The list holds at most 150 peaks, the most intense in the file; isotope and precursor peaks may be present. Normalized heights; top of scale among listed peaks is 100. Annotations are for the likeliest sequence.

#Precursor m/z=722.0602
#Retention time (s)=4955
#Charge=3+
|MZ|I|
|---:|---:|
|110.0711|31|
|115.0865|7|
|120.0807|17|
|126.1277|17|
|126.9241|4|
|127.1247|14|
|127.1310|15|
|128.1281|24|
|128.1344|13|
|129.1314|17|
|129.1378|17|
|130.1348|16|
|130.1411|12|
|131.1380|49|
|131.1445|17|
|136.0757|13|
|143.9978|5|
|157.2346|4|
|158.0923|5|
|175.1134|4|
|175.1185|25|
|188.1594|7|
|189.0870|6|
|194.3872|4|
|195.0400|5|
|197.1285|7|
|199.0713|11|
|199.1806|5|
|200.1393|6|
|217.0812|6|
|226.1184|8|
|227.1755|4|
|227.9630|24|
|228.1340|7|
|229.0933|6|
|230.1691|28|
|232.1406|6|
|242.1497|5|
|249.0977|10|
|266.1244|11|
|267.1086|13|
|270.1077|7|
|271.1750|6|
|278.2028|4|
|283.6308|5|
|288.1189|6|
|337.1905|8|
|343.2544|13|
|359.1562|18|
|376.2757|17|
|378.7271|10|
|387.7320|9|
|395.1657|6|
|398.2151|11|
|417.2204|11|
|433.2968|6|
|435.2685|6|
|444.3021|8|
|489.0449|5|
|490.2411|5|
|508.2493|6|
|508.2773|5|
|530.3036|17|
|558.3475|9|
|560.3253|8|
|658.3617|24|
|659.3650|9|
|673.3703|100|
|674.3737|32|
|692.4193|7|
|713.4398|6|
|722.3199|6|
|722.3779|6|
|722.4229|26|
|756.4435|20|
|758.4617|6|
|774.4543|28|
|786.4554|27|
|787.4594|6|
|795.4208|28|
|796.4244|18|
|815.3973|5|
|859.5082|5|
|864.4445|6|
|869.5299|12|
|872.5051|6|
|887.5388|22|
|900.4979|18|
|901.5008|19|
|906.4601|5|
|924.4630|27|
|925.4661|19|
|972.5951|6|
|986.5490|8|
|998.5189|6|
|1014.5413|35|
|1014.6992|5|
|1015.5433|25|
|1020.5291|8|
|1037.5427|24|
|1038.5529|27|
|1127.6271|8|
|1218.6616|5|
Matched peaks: 175.1185 = y1 | 417.2204 = y3 | 530.3036 = y4 | 658.3617 = y5 | 795.4208 = y6 | 398.2151 = y6(2+) | 924.4630 = y7 | 1037.5427 = y8 | 343.2544 = b1 | 444.3021 = b2 | 558.3475 = b3 | 673.3703 = b4 | 786.4554 = b5 | 900.4979 = b6 | 1014.5413 = b7 | 1127.6271 = b8 | 158.0923 = y1-NH3 | 906.4601 = y7-H2O | 1020.5291 = y8-NH3 | 758.4617 = a5 | 872.5051 = a6 | 986.5490 = a7 | 199.1806 = int II-CO | 200.1393 = int IN-CO | 227.1755 = int II | 228.1340 = int IN | 229.0933 = int NN | 242.1497 = int QI | 249.0977 = int EH-H2O | 266.1244 = int HQ | 267.1086 = int EH | 395.1657 = int EHQ | 508.2493 = int IEHQ | 110.0711 = imm. H | 230.1691 = tag ion | 126.1277 = reporter | 127.1247 = reporter | 127.1310 = reporter | 128.1281 = reporter | 128.1344 = reporter | 129.1314 = reporter | 129.1378 = reporter | 130.1348 = reporter | 130.1411 = reporter | 131.1380 = reporter | 131.1445 = reporter | 659.3650 = y5 13C | 674.3737 = b4 13C | 787.4594 = b5 13C | 796.4244 = y6 13C | 901.5008 = b6 13C | 925.4661 = y7 13C | 1015.5433 = b7 13C | 1038.5529 = y8 13C
Candidate sequences:
1) [+229.1629]-LTNDINNIIEHQIQNR (0.99)
Modified residues: a TMT 6/10/11-plex tag on the N-terminus
Chemical formula: C89[13C]4H155N28[15N]O30
Monoisotopic mass: 2163.1599 Da
Error: -0.5 ppm
Intensity explained: 68%
Backbone bonds with an ion: 14 of 15
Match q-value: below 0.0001
Species: Drosophila melanogaster
Measured neutral mass: 2163.159 Da
Stretches of unproven order: Q14-N15

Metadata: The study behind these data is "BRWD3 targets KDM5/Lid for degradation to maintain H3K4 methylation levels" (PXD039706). The sample comes from Drosophila melanogaster. Sample conditions: material: embryos; time: 18-24 h after egg laying; extract: anti-HA immunoprecipitation; mixed conditions: BRWD3-HA IP and Oregon-R control IP, 3 replicates each. Peptides were generated by digestion with trypsin. Fragmentation: HCD; instrument: Orbitrap Fusion.